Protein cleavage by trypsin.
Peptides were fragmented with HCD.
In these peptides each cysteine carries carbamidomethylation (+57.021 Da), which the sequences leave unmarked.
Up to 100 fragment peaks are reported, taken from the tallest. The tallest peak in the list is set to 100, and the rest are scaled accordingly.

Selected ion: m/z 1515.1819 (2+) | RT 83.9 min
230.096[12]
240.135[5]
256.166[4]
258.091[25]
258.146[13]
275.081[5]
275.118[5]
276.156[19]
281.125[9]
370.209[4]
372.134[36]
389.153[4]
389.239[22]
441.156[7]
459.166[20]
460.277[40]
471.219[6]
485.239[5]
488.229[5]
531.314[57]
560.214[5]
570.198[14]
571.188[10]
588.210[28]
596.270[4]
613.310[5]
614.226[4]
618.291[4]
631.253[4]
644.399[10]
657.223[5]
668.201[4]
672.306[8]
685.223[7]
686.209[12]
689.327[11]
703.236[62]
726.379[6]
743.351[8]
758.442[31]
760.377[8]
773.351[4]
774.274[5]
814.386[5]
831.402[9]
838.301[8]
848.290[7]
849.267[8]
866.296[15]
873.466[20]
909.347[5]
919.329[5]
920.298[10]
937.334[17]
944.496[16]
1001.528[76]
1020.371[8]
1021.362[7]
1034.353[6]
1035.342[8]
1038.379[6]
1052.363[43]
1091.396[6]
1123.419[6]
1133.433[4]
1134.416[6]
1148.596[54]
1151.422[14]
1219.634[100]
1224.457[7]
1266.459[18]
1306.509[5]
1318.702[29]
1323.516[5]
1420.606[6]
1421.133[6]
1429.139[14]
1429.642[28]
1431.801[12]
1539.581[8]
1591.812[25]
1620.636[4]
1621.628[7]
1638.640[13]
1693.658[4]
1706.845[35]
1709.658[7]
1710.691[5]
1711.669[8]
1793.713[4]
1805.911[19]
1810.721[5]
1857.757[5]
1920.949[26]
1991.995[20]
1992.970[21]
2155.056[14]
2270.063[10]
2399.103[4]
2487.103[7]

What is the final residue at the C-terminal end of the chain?
K, that is, lysine.

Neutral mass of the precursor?
The expression (m/z − 1.00728) × 2 evaluates to 3028.349 Da.

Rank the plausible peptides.
TAPCNSEDYADVDCLVAFGADNIAAIEK
How sure: confident
Competing matches: none close

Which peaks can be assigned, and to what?
230.096 -> int. PC-CO; 256.166 -> int. IAA; 258.091 -> int. PC; 258.146 -> y2-H2O; 275.081 -> int. CN; 276.156 -> y2; 370.209 -> int. NIAA; 372.134 -> int. PCN; 389.239 -> y3; 459.166 -> int. PCNS; 460.277 -> y4; 531.314 -> y5; 588.210 -> int. PCNSE; 614.226 -> b6-NH3; 631.253 -> b6; 644.399 -> y6; 703.236 -> int. PCNSED; 758.442 -> y7; 873.466 -> y8; 944.496 -> y9; 1001.528 -> y10; 1020.371 -> b9-H2O; 1021.362 -> b9-NH3; 1038.379 -> b9; 1148.596 -> y11; 1219.634 -> y12; 1224.457 -> b11; 1318.702 -> y13; 1323.516 -> b12; 1429.139 -> y26++; 1429.642 -> y26++ isotope; 1431.801 -> y14; 1591.812 -> y15; 1693.658 -> b15-H2O; 1706.845 -> y16; 1711.669 -> b15; 1793.713 -> b16-NH3; 1805.911 -> y17; 1810.721 -> b16; 1920.949 -> y18; 1991.995 -> y19; 2155.056 -> y20; 2270.063 -> y21; 2399.103 -> y22